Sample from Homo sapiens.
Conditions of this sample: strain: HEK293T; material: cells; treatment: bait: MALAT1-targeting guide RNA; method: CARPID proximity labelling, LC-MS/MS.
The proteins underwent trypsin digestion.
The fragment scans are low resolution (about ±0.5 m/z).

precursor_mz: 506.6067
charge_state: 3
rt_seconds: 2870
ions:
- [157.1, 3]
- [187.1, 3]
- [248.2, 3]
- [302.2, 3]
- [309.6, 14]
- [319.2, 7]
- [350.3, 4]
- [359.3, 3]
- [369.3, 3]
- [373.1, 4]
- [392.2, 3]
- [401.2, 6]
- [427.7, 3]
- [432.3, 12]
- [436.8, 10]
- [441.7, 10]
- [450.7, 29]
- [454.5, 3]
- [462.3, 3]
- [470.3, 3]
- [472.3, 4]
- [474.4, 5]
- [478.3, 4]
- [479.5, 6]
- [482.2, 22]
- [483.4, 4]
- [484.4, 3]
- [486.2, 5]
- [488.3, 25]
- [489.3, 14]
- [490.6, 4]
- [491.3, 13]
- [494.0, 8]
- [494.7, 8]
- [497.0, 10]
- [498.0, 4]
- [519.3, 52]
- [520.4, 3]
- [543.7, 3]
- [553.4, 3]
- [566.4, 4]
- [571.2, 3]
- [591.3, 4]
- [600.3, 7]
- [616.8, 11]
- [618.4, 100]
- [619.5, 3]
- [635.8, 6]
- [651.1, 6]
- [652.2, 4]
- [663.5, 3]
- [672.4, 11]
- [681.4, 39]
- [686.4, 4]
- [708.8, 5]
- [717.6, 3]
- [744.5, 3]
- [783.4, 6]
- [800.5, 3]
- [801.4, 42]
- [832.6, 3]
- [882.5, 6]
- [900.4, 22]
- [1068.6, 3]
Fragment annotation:
  248.2 y2
  319.2 y3
  432.3 y4
  519.3 y5
  618.4 y6
  309.6 y6++
  717.6 y7
  832.6 y8
  474.4 y9++
  566.4 y11++
  616.8 y12++
  681.4 y13++
  157.1 b2
  801.4 b8
  401.2 b8++
  900.4 b9
  450.7 b9++
  635.8 b13++
  302.2 y3-NH3
  672.4 y13-H2O++
  482.2 b5-H2O
  553.4 b6-H2O
  783.4 b8-H2O
  441.7 b9-H2O++
  491.3 b10-H2O++
  520.4 y5 isotope
  619.5 y6 isotope
Candidate: GVETIAN[Deamidated]DVVSLATK
Match confidence: secure, 99%
Theoretical neutral mass: 1516.7985 Da; Matched intensity: 69%; Backbone bonds with an ion: 11 of 14; Protein: Dihydrolipoyllysine-residue acetyltransferase component of pyruvate dehydrogenase complex, mitochondrial (DLAT, P10515); Location: 533-547; Organism: Homo sapiens; Residues the ladder does not order: G1-V2, I5-A6, T14-K15